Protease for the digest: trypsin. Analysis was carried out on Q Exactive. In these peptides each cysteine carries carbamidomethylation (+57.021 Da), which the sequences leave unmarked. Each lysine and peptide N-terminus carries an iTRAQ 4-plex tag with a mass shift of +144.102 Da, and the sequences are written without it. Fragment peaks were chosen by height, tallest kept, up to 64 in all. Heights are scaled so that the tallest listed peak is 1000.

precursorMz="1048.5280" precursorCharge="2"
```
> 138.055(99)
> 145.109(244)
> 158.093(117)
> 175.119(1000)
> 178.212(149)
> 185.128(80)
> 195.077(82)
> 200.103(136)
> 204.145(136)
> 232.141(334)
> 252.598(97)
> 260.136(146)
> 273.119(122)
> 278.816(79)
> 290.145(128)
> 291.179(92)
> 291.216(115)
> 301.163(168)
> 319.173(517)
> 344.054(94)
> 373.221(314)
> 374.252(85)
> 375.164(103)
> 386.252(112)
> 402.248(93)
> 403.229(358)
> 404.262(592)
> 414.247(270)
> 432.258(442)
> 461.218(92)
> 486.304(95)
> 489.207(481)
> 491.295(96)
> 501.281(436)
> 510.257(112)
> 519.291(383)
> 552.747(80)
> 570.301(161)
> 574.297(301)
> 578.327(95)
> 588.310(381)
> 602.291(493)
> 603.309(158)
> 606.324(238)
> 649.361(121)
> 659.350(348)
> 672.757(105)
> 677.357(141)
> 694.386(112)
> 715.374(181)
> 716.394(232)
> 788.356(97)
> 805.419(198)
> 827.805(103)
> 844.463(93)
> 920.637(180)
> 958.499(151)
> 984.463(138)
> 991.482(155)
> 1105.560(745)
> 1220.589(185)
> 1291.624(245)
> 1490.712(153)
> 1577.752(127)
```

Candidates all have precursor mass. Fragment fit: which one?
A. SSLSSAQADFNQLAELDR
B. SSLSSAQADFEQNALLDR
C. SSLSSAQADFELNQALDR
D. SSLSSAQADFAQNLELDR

Final answer: A, SSLSSAQADFNQLAELDR.

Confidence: 0.90
Matched peaks: 145.109 -> whole tag | 158.093 -> y(1)-NH3 | 175.119 -> y(1) | 185.128 -> internal LA | 200.103 -> internal AQ | 204.145 -> a(1) | 232.141 -> b(1) | 273.119 -> y(2)-NH3 | 290.145 -> y(2) | 291.179 -> a(2) | 301.163 -> b(2)-H2O | 319.173 -> b(2) | 403.229 -> y(3) | 404.262 -> a(3) | 414.247 -> b(3)-H2O | 432.258 -> b(3) | 491.295 -> a(4) | 501.281 -> b(4)-H2O | 519.291 -> b(4) | 578.327 -> a(5) | 588.310 -> b(5)-H2O | 602.291 -> y(10)-NH3 2+ | 603.309 -> y(5) | 606.324 -> b(5) | 649.361 -> a(6) | 659.350 -> b(6)-H2O | 677.357 -> b(6) | 716.394 -> y(6) | 805.419 -> b(7) | 958.499 -> y(8) | 991.482 -> b(9) | 1105.560 -> y(9) | 1220.589 -> y(10) | 1291.624 -> y(11) | 1490.712 -> y(13) | 1577.752 -> y(14)